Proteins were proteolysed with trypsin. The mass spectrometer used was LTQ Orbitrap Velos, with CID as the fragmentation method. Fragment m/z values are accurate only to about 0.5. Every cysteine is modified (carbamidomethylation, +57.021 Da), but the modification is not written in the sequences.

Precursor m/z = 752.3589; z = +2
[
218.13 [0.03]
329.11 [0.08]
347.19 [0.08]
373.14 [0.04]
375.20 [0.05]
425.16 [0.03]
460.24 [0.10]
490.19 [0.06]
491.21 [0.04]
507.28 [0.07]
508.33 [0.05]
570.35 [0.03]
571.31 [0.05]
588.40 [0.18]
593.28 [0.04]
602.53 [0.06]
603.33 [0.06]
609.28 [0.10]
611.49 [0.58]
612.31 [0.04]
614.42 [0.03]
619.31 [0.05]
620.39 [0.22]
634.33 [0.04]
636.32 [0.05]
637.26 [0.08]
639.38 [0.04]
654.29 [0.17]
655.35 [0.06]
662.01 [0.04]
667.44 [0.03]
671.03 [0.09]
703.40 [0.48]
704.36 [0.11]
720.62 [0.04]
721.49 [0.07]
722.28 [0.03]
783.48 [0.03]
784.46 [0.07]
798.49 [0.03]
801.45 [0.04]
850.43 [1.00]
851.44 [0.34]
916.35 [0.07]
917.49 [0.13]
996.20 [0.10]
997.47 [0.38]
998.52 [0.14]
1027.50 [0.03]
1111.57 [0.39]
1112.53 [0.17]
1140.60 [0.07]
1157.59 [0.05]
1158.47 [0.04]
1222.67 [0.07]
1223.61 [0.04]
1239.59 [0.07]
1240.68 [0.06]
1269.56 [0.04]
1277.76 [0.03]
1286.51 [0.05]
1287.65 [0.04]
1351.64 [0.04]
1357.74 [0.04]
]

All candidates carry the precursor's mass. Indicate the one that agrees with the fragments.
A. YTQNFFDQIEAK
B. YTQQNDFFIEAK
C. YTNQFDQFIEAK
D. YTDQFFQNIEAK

A. Totals of matched b and y ions: 18 for A, 10 for B, 13 for C and 13 for D.

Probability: 99%
Peak labels:
218.13 y2
329.11 y3-H2O
347.19 y3
375.20 b3-H2O
460.24 y4
490.19 b4-NH3
507.28 b4
570.35 y5-H2O
571.31 y5-NH3
588.40 y5
611.49 y10-H2O²⁺
620.39 y10²⁺
636.32 b5-H2O
637.26 b5-NH3
654.29 b5
655.35 b5 13C
671.03 y11²⁺
703.40 y6
704.36 y6 13C
783.48 b6-H2O
784.46 b6-NH3
801.45 b6
850.43 y7
851.44 y7 13C
916.35 b7
997.47 y8
998.52 y8 13C
1027.50 b8-NH3
1111.57 y9
1112.53 y9 13C
1140.60 b9-NH3
1157.59 b9
1158.47 b9 13C
1222.67 y10-NH3
1223.61 y10-NH3 13C
1239.59 y10
1240.68 y10 13C
1269.56 b10-NH3
1286.51 b10
1287.65 b10 13C
1357.74 b11